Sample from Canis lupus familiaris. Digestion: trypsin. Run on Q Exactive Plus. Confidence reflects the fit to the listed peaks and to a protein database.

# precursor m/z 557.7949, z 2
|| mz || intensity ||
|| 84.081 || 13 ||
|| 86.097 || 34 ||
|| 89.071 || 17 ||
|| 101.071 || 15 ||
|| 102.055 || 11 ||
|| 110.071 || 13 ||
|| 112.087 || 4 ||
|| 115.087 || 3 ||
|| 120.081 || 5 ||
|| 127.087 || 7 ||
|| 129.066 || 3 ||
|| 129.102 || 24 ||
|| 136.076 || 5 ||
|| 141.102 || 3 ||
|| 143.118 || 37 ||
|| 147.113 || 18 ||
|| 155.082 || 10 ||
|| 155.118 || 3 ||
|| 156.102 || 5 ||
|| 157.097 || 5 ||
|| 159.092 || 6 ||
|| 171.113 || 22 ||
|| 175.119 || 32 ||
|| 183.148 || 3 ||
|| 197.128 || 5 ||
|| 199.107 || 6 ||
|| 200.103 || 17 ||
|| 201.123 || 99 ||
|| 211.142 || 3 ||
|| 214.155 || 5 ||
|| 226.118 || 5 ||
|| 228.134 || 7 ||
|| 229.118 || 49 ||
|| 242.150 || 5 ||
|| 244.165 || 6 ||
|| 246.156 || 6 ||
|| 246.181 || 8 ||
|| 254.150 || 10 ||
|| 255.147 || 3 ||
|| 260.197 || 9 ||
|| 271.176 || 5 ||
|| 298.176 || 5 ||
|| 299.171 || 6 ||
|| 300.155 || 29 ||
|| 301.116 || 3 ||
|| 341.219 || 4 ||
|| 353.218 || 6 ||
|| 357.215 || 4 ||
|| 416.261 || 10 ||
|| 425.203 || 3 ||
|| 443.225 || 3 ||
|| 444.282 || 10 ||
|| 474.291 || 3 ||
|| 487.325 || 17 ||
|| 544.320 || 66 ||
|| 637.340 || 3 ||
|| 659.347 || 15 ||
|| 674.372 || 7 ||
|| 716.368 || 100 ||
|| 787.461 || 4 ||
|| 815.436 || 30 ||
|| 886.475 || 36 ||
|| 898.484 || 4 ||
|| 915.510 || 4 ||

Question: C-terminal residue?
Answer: Arginine, R.

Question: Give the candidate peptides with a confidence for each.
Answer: EVAVGDGAGLAR - high

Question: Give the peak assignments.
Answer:
* 175.119 = y1
* 246.156 = y2
* 416.261 = y4
* 544.320 = y6
* 659.347 = y7
* 716.368 = y8
* 815.436 = y9
* 886.475 = y10
* 229.118 = b2
* 300.155 = b3
* 102.055 = a1
* 201.123 = a2
* 101.071 = internal GA-28
* 129.066 = internal GA
* 129.102 = internal VG-28
* 143.118 = internal VA-28
* 157.097 = internal VG
* 171.113 = internal VA
* 228.134 = internal AVG
* 242.150 = internal AGL
* 299.171 = internal GAGL
* 301.116 = internal GDGA
* 86.097 = imm(L/I)
* 112.087 = imm(R-17)

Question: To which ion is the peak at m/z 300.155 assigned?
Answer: You are looking at b3 at m/z 300.155, which corresponds to the first 3 residues (EVA), charge 1+.

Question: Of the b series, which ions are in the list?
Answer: b2 and b3.

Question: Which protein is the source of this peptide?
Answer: protein-lysine 6-oxidase (A0A8C0Z190), residues 150 to 161 (shared; other genes: 3).